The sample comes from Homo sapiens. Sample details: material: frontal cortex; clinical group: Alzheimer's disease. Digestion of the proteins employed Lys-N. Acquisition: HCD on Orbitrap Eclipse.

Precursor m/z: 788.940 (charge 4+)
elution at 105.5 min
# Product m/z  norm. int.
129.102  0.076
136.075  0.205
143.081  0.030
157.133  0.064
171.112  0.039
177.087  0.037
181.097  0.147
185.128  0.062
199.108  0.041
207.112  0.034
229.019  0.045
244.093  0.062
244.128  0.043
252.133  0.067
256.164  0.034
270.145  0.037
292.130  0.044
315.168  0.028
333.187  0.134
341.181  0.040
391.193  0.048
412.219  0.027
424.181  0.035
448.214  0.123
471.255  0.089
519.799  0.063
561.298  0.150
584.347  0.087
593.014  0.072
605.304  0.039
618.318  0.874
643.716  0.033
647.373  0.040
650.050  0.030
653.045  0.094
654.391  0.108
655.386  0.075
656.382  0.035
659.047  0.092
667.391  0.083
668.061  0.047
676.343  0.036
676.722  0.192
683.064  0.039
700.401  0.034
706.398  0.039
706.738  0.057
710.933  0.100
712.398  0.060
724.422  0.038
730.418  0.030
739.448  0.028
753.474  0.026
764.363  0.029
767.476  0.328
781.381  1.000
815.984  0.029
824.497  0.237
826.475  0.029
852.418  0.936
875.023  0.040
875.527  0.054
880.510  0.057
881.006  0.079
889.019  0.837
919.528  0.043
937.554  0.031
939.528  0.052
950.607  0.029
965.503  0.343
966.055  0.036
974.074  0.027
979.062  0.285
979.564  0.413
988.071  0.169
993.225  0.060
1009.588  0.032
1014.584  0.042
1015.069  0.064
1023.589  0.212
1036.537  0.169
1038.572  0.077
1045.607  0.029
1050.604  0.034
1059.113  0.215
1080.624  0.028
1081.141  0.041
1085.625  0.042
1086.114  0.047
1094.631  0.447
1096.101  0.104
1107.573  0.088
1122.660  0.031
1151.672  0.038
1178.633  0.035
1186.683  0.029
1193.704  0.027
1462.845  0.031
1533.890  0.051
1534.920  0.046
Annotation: y2 +TG 177.087, y3 +R 333.187, y4 +D 448.214, y5 +L 561.298, y6 +G 618.318, y7 +Y 781.381, y7^2+ 391.193, y8 +A 852.418, y9 +I 965.503, y10 +A 1036.537, y11 +A 1107.573, b2 +KD 244.128, b3 +A 315.168, b5 +GV 471.255, b8 +IAG 712.398, b10 +LN 939.528, b11^2+ +V 519.799, b12 +L 1151.672, b13^2+ +R 654.391, b14^2+ +I 710.933, b15^2+ +I 767.476, b16^2+ +N 824.497, b17^2+ +E 889.019, b17^3+ 593.014, b19^2+ +PT 988.071, b19^3+ 659.047, b20^2+ +A 1023.589, b21^2+ +A 1059.113, b22^2+ +A 1094.631, b24^2+ +IA 1186.683, b16-NH3^2+ 815.984, b17-NH3^2+ 880.510, b19-H2O^2+ 979.062, b19-NH3^2+ 979.564, b20-H2O^2+ 1014.584, b20-NH3^2+ 1015.069, b22-H2O^2+ 1085.625, b22-NH3^2+ 1086.114, internal-AA 143.081, internal-IA-CO 157.133, internal-GL 171.112, internal-PT-H2O 181.097, internal-IA 185.128, internal-PT 199.108, internal-NE 244.093, internal-PTA-H2O 252.133, internal-AAI 256.164, internal-PTA 270.145, internal-AYG 292.130, internal-PTAA 341.181, internal-PTAAA 412.219, imm. Y 136.075, b17-NH3^2+ 13C 881.006
Proposed sequence: KDAGVIAGLNVLRIINEPTAAAIAYGLDRTG
Match probability: 99%
Modified residues: none
Elemental formula: C139H234N40O43
Bonds covered: 23 of 30
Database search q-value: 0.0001
From protein: Heat shock 70 kDa protein 1A (HSPA1A, P0DMV8)
Position in protein: 159-189
Residues the ladder does not order: K1-D2, G4-V5, I6-G8, L9-N10, P18-T19, T30-G31